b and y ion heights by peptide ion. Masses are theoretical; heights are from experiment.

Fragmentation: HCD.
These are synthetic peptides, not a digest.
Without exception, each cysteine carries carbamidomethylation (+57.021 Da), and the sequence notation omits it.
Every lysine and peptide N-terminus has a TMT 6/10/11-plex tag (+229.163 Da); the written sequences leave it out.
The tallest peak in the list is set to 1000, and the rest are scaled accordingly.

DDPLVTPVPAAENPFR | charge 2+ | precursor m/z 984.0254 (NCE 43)
175.119; 150 y1
345.197; 330 b1
419.240; 150 y3
460.224; 1000 b2
533.283; 170 y4
557.277; 130 b3
662.326; 20 y5
670.361; 250 b4
733.363; 20 y6
769.429; 120 b5
804.400; 10 y7
870.477; 70 b6
901.453; 110 y8
1000.521; 20 y9
1066.598; 30 b8
1097.574; 150 y10
1198.621; 70 y11
1297.690; 40 y12
1410.774; 10 y13
1507.827; 200 y14

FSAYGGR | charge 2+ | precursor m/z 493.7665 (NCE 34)
175.119; 540 y1
232.140; 40 y2
289.162; 90 y3
377.239; 320 b1
452.225; 140 y4
464.271; 280 b2
523.262; 200 y5
535.308; 1000 b3
610.294; 660 y6
698.371; 610 b4
755.393; 510 b5
812.414; 500 b6

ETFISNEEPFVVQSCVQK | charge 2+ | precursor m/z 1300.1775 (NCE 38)
359.213; 520 b1
376.276; 670 y1
460.260; 610 b2
504.334; 520 y2
603.403; 220 y3
607.329; 1000 b3
720.413; 570 b4
763.433; 230 y4
807.445; 250 b5
850.465; 390 y5
921.488; 190 b6
978.524; 340 y6
1050.531; 300 b7
1077.592; 260 y7
1176.661; 70 y8
1179.573; 340 b8
1276.626; 30 b9
1323.729; 20 y9
1420.782; 210 y10
1423.694; 60 b10
1522.763; 40 b11
1549.825; 30 y11
1621.831; 30 b12
1678.867; 10 y12

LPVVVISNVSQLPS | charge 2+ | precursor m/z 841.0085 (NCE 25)
203.103; 1000 y2
316.187; 213 y3
343.254; 173 b1
531.277; 40 y5
539.375; 53 b3
638.444; 133 b4
737.512; 293 b5
850.596; 293 b6
937.628; 120 b7
1051.671; 107 b8
1150.740; 173 b9
1237.772; 53 b10
1365.830; 107 b11
1478.914; 267 b12

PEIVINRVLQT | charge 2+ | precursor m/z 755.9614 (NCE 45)
120.066; 40 y1
248.124; 50 y2
456.266; 890 b2
526.327; 170 b7++
569.350; 880 b3
575.861; 40 b8++
616.378; 50 y5
668.418; 1000 b4
730.421; 50 y6
781.502; 270 b5
843.505; 50 y7
895.545; 140 b6
942.573; 70 y8
1055.657; 80 y9
1184.700; 20 y10

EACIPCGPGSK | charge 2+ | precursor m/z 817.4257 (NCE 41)
359.213; 440 b1
376.276; 200 y1
430.250; 400 b2
463.308; 80 y2
520.329; 40 y3
590.281; 1000 b3
617.382; 250 y4
674.403; 330 y5
703.365; 200 b4
800.417; 20 b5
834.434; 140 y6
931.487; 440 y7
960.448; 30 b6
1044.571; 20 y8
1204.602; 10 y9
1275.639; 20 y10

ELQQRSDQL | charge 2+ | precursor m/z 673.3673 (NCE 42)
132.102; 40 y1
260.160; 30 y2
359.213; 530 b1
442.761; 170 b5++
472.297; 500 b2
486.277; 60 b6++
543.791; 1000 b7++
600.355; 520 b3
607.820; 80 b8++
618.321; 40 y5
728.414; 200 b4
746.379; 60 y6
874.438; 110 y7
987.522; 140 y8
1086.574; 10 b7

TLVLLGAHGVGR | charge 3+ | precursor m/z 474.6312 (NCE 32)
175.119; 50 y1
232.140; 40 y2
263.148; 640 y5++
298.667; 120 y6++
327.178; 280 y7++
331.218; 90 b1
383.720; 220 y8++
388.230; 710 y4
440.262; 50 y9++
444.302; 310 b2
489.796; 10 y10++
517.832; 70 b8++
525.289; 450 y5
543.370; 920 b3
546.342; 60 b9++
595.877; 10 b10++
596.326; 140 y6
624.387; 10 b11++
653.348; 860 y7
656.454; 1000 b4
766.432; 270 y8
769.539; 140 b5
826.560; 300 b6
879.516; 70 y9
897.597; 240 b7
978.584; 10 y10

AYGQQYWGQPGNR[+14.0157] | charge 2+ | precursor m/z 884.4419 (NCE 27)
189.135; 400 y1
301.207; 730 b1
360.199; 50 y3
457.252; 1000 y4
464.271; 430 b2
521.292; 150 b3
585.310; 80 y5
642.332; 350 y6
649.351; 270 b4
734.342; 30 y12++
777.409; 360 b5
828.411; 290 y7
940.473; 370 b6
991.474; 210 y8
1119.533; 150 y9
1126.552; 220 b7
1183.573; 120 b8
1247.592; 50 y10
1304.613; 180 y11
1311.632; 540 b9
1465.706; 20 b11
1467.676; 190 y12
1579.749; 100 b12

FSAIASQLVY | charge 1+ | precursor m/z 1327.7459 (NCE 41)
377.239; 340 b1
464.271; 820 b2
535.308; 1000 b3
648.392; 510 b4
719.429; 330 b5
806.461; 140 b6
934.520; 70 b7

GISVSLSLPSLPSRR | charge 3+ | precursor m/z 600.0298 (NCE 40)
175.119; 530 y1
258.156; 130 y4++
287.192; 100 b1
314.698; 60 y5++
331.220; 20 y2
358.214; 30 y6++
400.276; 180 b2
406.741; 580 y7++
418.252; 20 y3
463.283; 60 y8++
487.308; 450 b3
506.799; 30 y9++
515.305; 280 y4
563.341; 20 y10++
586.376; 620 b4
606.857; 30 y11++
628.389; 40 y5
656.391; 410 y12++
673.408; 1000 b5
699.907; 50 y13++
715.421; 110 y6
786.492; 380 b6
812.474; 540 y7
873.524; 600 b7
925.558; 30 y8
986.608; 80 b8
1012.590; 50 y9
1125.674; 10 y10
1170.693; 20 b10
1212.706; 20 y11

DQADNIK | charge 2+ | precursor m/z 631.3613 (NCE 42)
345.197; 840 b1
376.276; 1000 y1
473.256; 500 b2
489.360; 210 y2
544.293; 230 b3
603.403; 550 y3
659.320; 920 b4
718.430; 210 y4
773.363; 570 b5
789.467; 160 y5
886.447; 240 b6

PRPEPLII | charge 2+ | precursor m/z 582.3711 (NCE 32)
132.102; 80 y1
245.186; 180 y2
355.213; 450 b4++
403.740; 160 b5++
455.323; 90 y4
460.282; 640 b6++
516.824; 1000 b7++
681.418; 30 y6
709.419; 130 b4
806.472; 20 b5
919.556; 190 b6
1032.640; 50 b7